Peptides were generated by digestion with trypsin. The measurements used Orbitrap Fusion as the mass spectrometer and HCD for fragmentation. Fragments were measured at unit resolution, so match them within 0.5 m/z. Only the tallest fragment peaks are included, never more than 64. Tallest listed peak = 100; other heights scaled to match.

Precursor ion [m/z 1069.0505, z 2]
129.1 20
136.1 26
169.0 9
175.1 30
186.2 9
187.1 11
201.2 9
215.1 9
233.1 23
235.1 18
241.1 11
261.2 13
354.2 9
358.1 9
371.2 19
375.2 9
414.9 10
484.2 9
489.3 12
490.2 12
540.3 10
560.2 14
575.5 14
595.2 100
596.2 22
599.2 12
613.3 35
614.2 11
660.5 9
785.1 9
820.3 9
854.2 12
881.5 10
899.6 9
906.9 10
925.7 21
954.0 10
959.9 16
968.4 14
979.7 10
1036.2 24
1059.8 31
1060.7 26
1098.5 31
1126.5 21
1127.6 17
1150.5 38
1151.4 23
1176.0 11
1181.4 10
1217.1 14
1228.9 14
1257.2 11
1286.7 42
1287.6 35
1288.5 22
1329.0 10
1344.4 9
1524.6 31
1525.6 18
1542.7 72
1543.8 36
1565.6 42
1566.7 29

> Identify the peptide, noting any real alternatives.
ITRIEPSLEAAFVDYGAER 99%

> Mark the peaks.
136.1: immonium Y, 175.1: y1, 187.1: a2, 215.1: b2, 354.2: b3-NH3, 358.1: y3-NH3, 371.2: b3, 375.2: y3, 484.2: b4, 595.2: y5, 613.3: b5, 614.2: b5 isotope, 1059.8: precursor-H2O++, 1098.5: y10, 1524.6: y14, 1525.6: y14 isotope, 1542.7: b14, 1543.8: b14 isotope

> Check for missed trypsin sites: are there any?
The missed-cleavage count is 1, with no cut after R3.

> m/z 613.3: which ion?
The signal at m/z 613.3 is annotated b5: the first 5 residues (ITRIE), charge 1+.

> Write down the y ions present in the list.
y1, y3, y5, y10 and y14.